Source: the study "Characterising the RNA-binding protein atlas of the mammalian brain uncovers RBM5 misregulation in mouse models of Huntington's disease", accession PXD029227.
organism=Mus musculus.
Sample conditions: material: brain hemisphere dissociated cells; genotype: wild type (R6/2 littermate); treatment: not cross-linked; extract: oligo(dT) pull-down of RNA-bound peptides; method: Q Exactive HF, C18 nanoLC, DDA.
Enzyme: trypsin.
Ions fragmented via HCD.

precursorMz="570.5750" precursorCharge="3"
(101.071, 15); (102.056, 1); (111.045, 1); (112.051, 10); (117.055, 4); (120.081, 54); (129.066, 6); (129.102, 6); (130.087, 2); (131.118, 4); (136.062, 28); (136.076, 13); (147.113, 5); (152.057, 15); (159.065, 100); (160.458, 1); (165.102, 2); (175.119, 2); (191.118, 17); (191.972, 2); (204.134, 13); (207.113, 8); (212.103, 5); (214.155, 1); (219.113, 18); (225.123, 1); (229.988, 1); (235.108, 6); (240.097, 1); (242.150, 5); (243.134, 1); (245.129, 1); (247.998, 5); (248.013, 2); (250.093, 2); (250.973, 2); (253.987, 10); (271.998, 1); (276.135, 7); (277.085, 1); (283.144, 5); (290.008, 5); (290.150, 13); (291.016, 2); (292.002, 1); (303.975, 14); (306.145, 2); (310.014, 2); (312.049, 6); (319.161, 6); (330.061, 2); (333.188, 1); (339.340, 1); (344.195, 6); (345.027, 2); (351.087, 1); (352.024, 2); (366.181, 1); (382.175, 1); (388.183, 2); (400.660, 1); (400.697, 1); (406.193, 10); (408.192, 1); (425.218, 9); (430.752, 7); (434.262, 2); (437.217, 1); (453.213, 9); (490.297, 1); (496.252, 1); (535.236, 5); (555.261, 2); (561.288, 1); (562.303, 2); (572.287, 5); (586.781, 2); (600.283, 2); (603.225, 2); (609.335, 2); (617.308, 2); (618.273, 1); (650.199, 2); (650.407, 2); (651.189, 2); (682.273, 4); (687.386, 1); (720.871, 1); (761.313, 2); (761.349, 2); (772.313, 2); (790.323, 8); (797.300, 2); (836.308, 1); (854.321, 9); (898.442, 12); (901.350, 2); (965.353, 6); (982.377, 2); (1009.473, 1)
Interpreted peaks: 101.071 imm Q, 102.056 imm E, 120.081 imm F, 129.102 y_1-18, 130.087 y_1-17, 136.076 imm Y, 147.113 y_1, 191.118 a_2, 204.134 y_2, 219.113 b_2, 290.150 b_3, 306.145 int AAY, 319.161 y_3, 382.175 int AYF, 388.183 y_4-18, 406.193 y_4, 425.218 a_4, 453.213 b_4, 535.236 y_5, 572.287 a_5, 600.283 b_5, 618.273 y_6-64, 682.273 y_6, 790.323 y_8-64, 797.300 y_7, 836.308 y_8-18, 854.321 y_8, 965.353 y_9-17, 982.377 y_9
Candidate: FAAYFQQGDM(ox)ESN(deam)GK, 99%
Mods: oxidation on M10 and deamidation on N13; Matched intensity: 41%; Bonds covered: 13 of 14; Organism: Mus musculus; Order not shown by the fragments: F1-A2